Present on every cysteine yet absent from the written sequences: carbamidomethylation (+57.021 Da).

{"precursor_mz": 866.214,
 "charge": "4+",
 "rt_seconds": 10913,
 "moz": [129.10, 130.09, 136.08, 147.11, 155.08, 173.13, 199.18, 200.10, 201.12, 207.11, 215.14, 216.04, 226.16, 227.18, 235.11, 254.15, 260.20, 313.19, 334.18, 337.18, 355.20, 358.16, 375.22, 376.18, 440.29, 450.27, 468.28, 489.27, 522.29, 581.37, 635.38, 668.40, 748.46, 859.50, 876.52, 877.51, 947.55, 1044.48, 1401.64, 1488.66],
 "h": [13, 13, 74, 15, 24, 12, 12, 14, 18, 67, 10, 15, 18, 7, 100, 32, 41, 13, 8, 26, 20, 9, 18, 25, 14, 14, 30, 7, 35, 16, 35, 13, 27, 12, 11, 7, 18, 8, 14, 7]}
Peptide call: YAVPGVTLISPPPHHDIYSIEDLAQLIFDLK - strong
Molecular formula: C163H249N37O46
Monoisotopic mass: 3460.8282 Da
Backbone bonds with an ion: 10 of 30
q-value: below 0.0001
Measured neutral mass: 3460.827 Da
Order not fixed by the main ion series: Y1-A2, P4-L23
Peak assignments:
y1	147.11
y2	260.20
y3	375.22
y4	522.29
y5	635.38
y6	748.46
y7	876.52
y8	947.55
b2	235.11
b3	334.18
y1-H2O	129.10
y1-NH3	130.09
y7-NH3	859.50
a2	207.11
internal PG	155.08
internal VT-CO	173.13
internal LI-CO	199.18
internal AQ	200.10
internal VT	201.12
internal TL	215.14
internal LI	227.18
internal VPG	254.15
internal LAQ	313.19
internal PGVT	355.20
internal IED	358.16
internal IFD	376.18
internal PGVTL	468.28
internal LIFD	489.27
internal PGVTLI	581.37
imm Y	136.08

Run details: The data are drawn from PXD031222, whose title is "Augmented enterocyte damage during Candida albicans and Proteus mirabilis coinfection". The study's record names Candida albicans and Proteus mirabilis HI4320. Proteins were proteolysed with trypsin. Recorded on Q Exactive HF.